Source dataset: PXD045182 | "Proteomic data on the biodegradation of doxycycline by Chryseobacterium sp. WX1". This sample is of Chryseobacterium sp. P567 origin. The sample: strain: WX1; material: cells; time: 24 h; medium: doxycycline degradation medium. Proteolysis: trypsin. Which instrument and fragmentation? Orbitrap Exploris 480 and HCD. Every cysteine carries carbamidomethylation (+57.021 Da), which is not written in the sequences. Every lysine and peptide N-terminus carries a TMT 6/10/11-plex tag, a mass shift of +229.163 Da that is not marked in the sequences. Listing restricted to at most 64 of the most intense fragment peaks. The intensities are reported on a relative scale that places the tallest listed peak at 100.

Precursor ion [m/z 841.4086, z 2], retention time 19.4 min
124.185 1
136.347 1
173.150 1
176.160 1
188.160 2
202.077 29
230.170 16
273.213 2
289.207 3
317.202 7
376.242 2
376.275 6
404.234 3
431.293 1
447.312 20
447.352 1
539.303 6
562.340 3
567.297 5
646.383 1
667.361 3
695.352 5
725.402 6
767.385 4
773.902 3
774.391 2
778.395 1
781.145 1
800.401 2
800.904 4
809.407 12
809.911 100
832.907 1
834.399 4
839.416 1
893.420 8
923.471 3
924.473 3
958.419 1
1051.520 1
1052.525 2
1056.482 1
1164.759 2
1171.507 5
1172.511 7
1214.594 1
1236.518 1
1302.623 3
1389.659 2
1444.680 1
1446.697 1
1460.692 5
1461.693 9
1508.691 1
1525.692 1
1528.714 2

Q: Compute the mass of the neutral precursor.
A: 1680.803 Da [(m/z − 1.00728) × 2].

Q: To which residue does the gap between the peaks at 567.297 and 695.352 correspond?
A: Here the gap is 128.055, a match for glutamine (Q) with its residue mass of 128.059.

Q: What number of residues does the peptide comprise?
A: 10 residues in total.

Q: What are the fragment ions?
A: y1 +K (376.28) | y2 +A (447.31) | y3 +D (562.34) | y4 +Y (725.40) | b1 +S (317.20) | b2 +S (404.23) | b3 +Y (567.30) | b4 +Q (695.35) | y6-CH4SO (923.47) | y7-CH4SO (1051.52) | y8-CH4SO (1214.59) | b5-CH4SO (778.40) | b6-CH4SO (893.42) | b7-CH4SO (1056.48) | b8-CH4SO (1171.51) | a1 (289.21) | a2 (376.24) | a3 (539.30) | a4 (667.36) | parent-CH4SO(2+) (809.41) | cleaved tag (230.17) | y6-CH4SO 13C (924.47) | b8-CH4SO 13C (1172.51)

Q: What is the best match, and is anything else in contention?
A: SSYQM(+15.99)DYDAK
Probability: 99%